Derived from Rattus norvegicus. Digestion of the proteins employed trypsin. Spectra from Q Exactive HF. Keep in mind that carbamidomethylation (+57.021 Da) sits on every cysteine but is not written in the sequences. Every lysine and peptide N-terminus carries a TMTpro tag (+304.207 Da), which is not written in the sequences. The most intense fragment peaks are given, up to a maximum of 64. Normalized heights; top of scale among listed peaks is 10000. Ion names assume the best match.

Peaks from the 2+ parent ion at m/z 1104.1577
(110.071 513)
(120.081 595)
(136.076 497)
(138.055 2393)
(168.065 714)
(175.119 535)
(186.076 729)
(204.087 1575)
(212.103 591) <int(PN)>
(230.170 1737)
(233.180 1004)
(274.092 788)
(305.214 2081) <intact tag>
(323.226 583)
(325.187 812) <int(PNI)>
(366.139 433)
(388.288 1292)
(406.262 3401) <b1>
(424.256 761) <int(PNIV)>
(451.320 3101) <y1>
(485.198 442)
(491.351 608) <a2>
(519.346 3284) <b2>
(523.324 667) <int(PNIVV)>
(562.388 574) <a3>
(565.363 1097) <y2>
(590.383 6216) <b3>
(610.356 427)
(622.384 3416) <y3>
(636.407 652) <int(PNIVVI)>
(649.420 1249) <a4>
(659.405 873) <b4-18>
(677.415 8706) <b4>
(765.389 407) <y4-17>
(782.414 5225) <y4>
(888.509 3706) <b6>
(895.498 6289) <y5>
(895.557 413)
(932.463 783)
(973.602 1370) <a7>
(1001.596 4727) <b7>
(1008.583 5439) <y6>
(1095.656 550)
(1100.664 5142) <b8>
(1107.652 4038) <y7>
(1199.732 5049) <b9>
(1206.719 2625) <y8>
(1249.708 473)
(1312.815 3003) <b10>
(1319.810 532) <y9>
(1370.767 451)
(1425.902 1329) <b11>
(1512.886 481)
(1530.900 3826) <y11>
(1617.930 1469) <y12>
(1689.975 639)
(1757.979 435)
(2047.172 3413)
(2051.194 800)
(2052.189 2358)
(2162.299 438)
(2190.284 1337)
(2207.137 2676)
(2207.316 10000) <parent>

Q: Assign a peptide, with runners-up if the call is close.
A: TLASPNIVVILCGNK
Match confidence: high, 99%
Also possible: none

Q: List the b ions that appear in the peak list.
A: b1, b2, b3, b4, b6, b7, b8, b9, b10 and b11.

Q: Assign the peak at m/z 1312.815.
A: The ion b10 gives the peak at m/z 1312.815; it corresponds to the first 10 residues (TLASPNIVVI), charge 1+.